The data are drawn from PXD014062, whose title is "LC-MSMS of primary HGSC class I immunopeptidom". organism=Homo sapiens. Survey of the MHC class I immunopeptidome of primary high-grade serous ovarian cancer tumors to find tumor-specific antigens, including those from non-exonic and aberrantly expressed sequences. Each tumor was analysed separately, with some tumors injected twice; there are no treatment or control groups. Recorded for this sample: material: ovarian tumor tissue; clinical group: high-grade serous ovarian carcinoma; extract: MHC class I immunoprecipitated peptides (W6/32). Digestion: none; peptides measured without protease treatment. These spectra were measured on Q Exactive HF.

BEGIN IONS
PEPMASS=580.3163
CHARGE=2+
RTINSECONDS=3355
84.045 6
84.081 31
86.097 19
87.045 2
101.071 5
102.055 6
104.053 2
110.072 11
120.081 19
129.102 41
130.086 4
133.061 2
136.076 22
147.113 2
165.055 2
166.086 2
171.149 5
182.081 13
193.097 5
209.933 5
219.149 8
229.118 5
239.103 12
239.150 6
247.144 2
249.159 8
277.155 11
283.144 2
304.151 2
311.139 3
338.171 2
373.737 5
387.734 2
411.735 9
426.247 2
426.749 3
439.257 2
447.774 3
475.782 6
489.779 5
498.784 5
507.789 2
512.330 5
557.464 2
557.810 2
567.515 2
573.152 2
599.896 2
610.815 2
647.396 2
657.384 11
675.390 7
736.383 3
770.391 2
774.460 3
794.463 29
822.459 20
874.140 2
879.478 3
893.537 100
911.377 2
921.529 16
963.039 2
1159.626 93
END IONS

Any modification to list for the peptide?
The answer is no.

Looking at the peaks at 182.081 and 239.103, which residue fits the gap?
The spacing of 57.022 matches glycine (G), whose residue mass is 57.021.

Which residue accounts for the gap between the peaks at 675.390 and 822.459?
It works out to 147.069, which fits phenylalanine (F) (residue mass 147.068).

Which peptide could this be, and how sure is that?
{"VRQKYFVGY": "high, 99%"}

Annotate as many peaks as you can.
182.08 is y1; 239.10 is y2; 338.17 is y3; 512.33 is b4; 675.39 is b5; 822.46 is b6; 411.74 is b6++; 921.53 is b7; 489.78 is b8++; 239.15 is b2-NH3; 657.38 is b5-H2O; 647.40 is a5; 794.46 is a6; 893.54 is a7; 1159.63 is p; 84.05 is imm Q-NH3; 84.08 is imm K-NH3; 101.07 is imm Q; 120.08 is imm F; 136.08 is imm Y